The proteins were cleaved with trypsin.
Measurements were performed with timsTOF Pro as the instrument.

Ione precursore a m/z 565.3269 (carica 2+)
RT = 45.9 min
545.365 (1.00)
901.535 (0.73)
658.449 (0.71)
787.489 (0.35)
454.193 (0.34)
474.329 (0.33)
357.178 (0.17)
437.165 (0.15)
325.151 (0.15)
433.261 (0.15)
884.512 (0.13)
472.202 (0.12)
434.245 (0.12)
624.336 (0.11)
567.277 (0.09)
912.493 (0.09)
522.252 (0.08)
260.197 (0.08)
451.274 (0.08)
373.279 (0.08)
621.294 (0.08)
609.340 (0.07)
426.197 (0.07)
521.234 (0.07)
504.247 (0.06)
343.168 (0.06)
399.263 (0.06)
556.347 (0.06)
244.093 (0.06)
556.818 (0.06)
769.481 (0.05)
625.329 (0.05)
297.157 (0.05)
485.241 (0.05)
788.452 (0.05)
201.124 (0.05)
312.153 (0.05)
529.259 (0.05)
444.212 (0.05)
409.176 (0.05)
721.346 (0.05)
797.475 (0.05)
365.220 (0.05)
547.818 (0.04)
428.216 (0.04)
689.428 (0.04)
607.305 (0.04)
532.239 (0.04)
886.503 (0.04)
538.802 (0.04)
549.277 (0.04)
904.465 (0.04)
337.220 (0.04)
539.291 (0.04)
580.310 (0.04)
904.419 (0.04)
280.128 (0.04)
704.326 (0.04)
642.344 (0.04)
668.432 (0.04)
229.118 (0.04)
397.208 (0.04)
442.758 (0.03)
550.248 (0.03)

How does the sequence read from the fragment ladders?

Given a precursor m/z of 565.3269 and a charge of 2+, the neutral mass equals 1128.639 Da.

y ions read from the C-terminal end; the starting point is water plus a proton (19.018):
y2 260.197: +241.179 = possibly K + L/I (order not shown)
y3 373.279: +113.082 = L/I
y4 474.329: +101.050 = T
y5 545.365: +71.036 = A
y6 658.449: +113.084 = L/I
y7 787.489: +129.040 = E
y8 901.535: +114.046 = N
What remains between the final y ion and the whole peptide (MH+)? 228.11 = possibly D + L/I, or E + V, or M + P (order not shown)

b series, read from the N-terminus, beginning at a proton (1.007):
b2 229.118: +228.111 = possibly D + L/I, or E + V, or M + P (order not shown)
b4 472.202: +243.084 = possibly D + Q, or E + N, or G + W (order not shown)

That gives <gap 228.111>NELATL<gap 241.179>; these steps do not settle the rest. I and L are not distinguished.

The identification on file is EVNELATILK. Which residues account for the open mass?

228.111 = EV (calculated 228.111)
241.179 = LK (calculated 241.179)
Whole peptide: calculated 1128.639 Da, measured 1128.639.

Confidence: near certain
Matched peaks:
a2 201.12
b2 229.12
internal NE 244.09
y2 260.20
b3-H2O 325.15
internal NEL 357.18
y3 373.28
internal LATI 399.26
internal NELA 428.22
y8-NH3 2+ 442.76
a4 444.21
y8 2+ 451.27
b4-H2O 454.19
b4 472.20
y4 474.33
y5 545.37
prec-NH3 2+ 556.82
b5-H2O 567.28
y6 658.45
y7-H2O 769.48
y7 787.49
y8-NH3 884.51
y8 901.54